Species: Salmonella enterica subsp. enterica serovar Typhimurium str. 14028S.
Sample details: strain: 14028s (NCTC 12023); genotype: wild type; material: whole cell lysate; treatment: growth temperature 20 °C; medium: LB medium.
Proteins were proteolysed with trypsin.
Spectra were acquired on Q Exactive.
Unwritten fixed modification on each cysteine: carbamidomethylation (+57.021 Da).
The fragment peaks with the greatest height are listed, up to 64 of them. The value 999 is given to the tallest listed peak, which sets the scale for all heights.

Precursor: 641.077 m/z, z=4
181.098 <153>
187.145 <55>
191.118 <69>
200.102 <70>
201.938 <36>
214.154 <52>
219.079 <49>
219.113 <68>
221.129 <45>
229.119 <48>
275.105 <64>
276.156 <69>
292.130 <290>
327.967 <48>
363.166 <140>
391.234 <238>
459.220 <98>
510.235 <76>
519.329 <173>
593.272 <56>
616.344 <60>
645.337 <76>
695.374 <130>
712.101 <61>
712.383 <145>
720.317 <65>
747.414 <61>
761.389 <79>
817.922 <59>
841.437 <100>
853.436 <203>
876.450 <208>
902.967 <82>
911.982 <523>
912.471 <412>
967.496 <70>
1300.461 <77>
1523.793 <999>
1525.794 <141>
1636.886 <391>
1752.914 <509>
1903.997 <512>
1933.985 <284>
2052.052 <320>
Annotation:
391.234: y3 +PFK
519.329: y4 +K
1523.793: y13
1636.886: y14 +L
876.450: y15²⁺ +D
911.982: y16²⁺ +A
2052.052: y18 +TQ
292.130: b2 +YQ
363.166: b3 +A
510.235: b4 +F
616.344: y5-H2O
902.967: y16-H2O²⁺
1933.985: y17-NH3
967.496: y17-NH3²⁺
275.105: b2-NH3
593.272: b5-H2O
191.118: internal-AF-CO
200.102: internal-QA
219.113: internal-AF
229.119: internal-DL
Rank 1: YQAFTQADLTNLRNAGYDKPFK (90%)
Modifications: none | Molecular formula: C116H173N31O35 | Bonds covered: 9 of 21 | Neutral mass: 2560.279 Da | Order taken from the database: Y1-Q2, T5-Q6, T10-D18, P20-K22